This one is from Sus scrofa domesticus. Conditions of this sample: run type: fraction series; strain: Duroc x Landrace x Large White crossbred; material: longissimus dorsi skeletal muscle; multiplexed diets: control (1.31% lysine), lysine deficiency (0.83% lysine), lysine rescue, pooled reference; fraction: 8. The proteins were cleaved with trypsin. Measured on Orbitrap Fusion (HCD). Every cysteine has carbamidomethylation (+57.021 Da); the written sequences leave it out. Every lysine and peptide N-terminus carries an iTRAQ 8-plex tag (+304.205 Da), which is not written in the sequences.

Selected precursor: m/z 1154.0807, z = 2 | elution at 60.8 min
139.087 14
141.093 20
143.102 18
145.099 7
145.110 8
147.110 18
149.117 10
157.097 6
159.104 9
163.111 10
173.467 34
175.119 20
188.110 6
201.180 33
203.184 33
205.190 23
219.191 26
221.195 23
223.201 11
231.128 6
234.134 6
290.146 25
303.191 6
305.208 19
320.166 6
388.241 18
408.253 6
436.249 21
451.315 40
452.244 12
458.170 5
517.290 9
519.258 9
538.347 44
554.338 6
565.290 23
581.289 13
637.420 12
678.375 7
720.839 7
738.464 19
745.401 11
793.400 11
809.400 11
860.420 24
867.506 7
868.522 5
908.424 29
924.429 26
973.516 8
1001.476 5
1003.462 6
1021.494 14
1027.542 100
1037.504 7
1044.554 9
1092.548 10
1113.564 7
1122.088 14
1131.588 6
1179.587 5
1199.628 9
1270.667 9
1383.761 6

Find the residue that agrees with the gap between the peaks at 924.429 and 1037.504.
gap=113.075; residue=leucine or isoleucine (L/I); residue mass=113.084

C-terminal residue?
K, that is, lysine.

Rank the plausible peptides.
M(ox)EIDDLASNMETVSK
Reliability: highly likely
Could also be: none close

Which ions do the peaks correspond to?
451.315 y1+; 538.347 y2+; 637.420 y3+; 738.464 y4+; 867.506 y5+; 1199.628 y8+; 1270.667 y9+; 1383.761 y10+; 452.244 b1+; 581.289 b2+; 809.400 b4+; 924.429 b5+; 1037.504 b6+; 517.290 b2-CH4SO+; 745.401 b4-CH4SO+; 973.516 b6-CH4SO+; 1044.554 b7-CH4SO+; 1122.088 prec-CH4SO++

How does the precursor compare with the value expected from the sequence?
By calculation the m/z is 1154.0870, which means an error of -5.5 ppm.

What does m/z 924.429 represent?
Peak m/z 924.429 -> b5+: the first 5 residues (MEIDD), charge 1+.